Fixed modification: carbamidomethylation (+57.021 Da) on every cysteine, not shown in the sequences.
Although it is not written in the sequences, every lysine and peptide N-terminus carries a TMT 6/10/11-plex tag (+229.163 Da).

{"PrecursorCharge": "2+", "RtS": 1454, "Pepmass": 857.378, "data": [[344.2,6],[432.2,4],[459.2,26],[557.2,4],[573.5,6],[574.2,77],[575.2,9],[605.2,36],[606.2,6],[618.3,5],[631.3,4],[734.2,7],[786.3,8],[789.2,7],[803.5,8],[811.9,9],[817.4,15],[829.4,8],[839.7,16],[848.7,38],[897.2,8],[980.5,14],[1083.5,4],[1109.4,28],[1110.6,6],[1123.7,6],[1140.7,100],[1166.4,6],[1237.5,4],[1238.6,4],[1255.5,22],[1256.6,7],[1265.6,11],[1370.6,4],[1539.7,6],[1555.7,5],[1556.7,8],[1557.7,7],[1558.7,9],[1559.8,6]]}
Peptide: NDDGWYEGVCNR (confident)
Mods: only the fixed ones | Formula: C69[13C]4H105N20[15N]O25S | Taxon: Homo sapiens | Neutral mass: 1712.741 Da | Residues whose order the peaks leave open: C10-N11
Marked peaks:
1140.7	y9
574.2	b3
848.7	prec-H2O(2+)
605.2	y5
1109.4	b7
459.2	b2
1255.5	y10
817.4	b5
980.5	b6
1265.6	b9
575.2	b3 isotope
897.2	y7
789.2	a5
734.2	y6
1256.6	y10 isotope
344.2	b1
1166.4	b8
1110.6	b7 isotope
606.2	y5 isotope
1539.7	b11
432.2	y3-NH3
557.2	b3-NH3
1370.6	y11
631.3	b4
1083.5	y8

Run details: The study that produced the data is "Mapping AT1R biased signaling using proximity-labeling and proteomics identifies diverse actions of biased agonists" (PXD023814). The analysed material came from Homo sapiens. Experimental condition: material: cells (streptavidin-enriched proximity-labeled proteins); genotype: doxycycline-inducible AT1R-APEX overexpression; extract: biotin-streptavidin enrichment; method: TMT multiplexed labeling, Orbitrap. Protease used: trypsin. Fragmented using CID. Expect fragment mass errors of up to 0.5 m/z.